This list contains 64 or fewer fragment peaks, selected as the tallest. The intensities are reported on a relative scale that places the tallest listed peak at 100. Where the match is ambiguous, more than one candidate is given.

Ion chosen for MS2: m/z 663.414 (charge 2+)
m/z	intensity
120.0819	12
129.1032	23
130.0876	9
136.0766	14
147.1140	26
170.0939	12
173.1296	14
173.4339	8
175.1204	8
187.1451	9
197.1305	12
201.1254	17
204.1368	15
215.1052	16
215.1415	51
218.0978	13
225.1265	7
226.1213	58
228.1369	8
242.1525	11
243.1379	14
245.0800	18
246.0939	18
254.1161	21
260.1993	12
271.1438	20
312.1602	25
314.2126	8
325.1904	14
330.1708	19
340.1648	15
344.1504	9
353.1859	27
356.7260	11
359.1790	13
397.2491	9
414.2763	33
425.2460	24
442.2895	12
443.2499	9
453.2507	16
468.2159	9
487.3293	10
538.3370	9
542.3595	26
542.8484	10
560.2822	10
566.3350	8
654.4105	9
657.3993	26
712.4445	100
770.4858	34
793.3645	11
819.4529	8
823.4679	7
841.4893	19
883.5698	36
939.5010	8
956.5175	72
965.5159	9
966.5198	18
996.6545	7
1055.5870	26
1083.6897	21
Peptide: EISLLIDKPIGK
Reliability: 99%
Other possibilities: none in contention
Chemical formula: C61H108N14O18
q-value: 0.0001
Precursor neutral mass: 1324.813 Da
Ions assigned:
120.0819	12	?
129.1032	23	y1-H2O+
130.0876	9	y1-NH3+
136.0766	14	?
147.1140	26	y1+
170.0939	12	?
173.1296	14	?
173.4339	8	?
175.1204	8	?
187.1451	9	?
197.1305	12	?
201.1254	17	?
204.1368	15	y2+
215.1052	16	?
215.1415	51	a2+
218.0978	13	?
225.1265	7	b2-H2O+
226.1213	58	?
228.1369	8	?
242.1525	11	?
243.1379	14	b2+
245.0800	18	?
246.0939	18	?
254.1161	21	?
260.1993	12	?
271.1438	20	?
312.1602	25	b3-H2O+
314.2126	8	int(ISL)
325.1904	14	?
330.1708	19	b3+
340.1648	15	?
344.1504	9	?
353.1859	27	?
356.7260	11	?
359.1790	13	?
397.2491	9	y4-NH3+
414.2763	33	y4+
425.2460	24	b4-H2O+
442.2895	12	y8++
443.2499	9	b4+
453.2507	16	?
468.2159	9	?
487.3293	10	?
538.3370	9	?
542.3595	26	?
542.8484	10	?
560.2822	10	?
566.3350	8	?
654.4105	9	parent-H2O++
657.3993	26	y6+
712.4445	100	?
770.4858	34	y7+
793.3645	11	?
819.4529	8	?
823.4679	7	?
841.4893	19	?
883.5698	36	y8+
939.5010	8	?
956.5175	72	?
965.5159	9	?
966.5198	18	?
996.6545	7	y9+
1055.5870	26	?
1083.6897	21	y10+

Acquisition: Protease: trypsin. These are HCD spectra acquired on Orbitrap Fusion.